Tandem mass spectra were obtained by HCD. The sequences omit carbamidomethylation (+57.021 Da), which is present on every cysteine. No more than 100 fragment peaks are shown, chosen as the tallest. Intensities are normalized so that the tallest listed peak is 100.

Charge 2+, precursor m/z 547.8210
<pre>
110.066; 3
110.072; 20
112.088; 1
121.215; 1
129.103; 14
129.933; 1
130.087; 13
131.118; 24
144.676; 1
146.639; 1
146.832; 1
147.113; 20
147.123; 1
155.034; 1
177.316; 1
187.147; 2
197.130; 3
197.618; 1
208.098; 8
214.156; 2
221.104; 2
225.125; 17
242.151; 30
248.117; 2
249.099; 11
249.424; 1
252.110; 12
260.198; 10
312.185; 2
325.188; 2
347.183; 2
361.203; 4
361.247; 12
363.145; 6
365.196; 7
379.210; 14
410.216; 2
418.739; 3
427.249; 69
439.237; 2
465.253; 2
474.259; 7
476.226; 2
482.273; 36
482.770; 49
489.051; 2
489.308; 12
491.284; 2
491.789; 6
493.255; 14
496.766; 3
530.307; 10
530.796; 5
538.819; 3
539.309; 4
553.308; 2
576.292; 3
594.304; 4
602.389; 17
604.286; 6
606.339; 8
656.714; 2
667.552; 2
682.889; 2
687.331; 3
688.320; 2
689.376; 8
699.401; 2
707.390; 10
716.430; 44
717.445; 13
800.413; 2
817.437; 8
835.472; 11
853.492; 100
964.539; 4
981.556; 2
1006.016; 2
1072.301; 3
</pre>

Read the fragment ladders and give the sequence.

Precursor m/z = 547.8210, charge = 2+, neutral mass = 1093.627 Da.

y ladder from the C-terminus, baseline water + proton = 19.018:
y1 147.113: +128.095 = K
y2 260.198: +113.085 = L/I
y3 361.247: +101.049 = T
y4 489.308: +128.061 = Q
y5 602.389: +113.081 = L/I
y6 716.430: +114.041 = N
y7 853.492: +137.062 = H
y8 981.556: +128.064 = Q
Going from the last y ion to the whole peptide (MH+): 113.08 = L/I

Reading from the N-terminal end, the b series starts at a proton (1.007):
b2 242.151: +241.144 = possibly L/I + Q (order not shown)
b3 379.210: +137.059 = H
b4 493.255: +114.045 = N
b5 606.339: +113.084 = L/I

IQHNLQTLK, calculated mass 1093.624 Da, is the peptide that was matched. The masses do not tell L from I, so that choice is not read from the ladders.

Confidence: high
Fragment matches:
imm(H): 110.072
y1-H2O: 129.103
y1-NH3: 130.087
y1: 147.113
a2: 214.156
b2-NH3: 225.125
b2: 242.151
int(HN): 252.110
y2: 260.198
b3-H2O: 361.203
y3: 361.247
int(HNL): 365.196
b3: 379.210
y7-NH3++: 418.739
y7++: 427.249
b4-NH3: 476.226
y8-H2O++: 482.273
y8-NH3++: 482.770
y4: 489.308
y8++: 491.284
b4: 493.255
precursor-H2O++: 538.819
precursor-NH3++: 539.309
y5: 602.389
b5: 606.339
y6-NH3: 699.401
y6: 716.430
b7-H2O: 817.437
y7-H2O: 835.472
y7: 853.492
y8: 981.556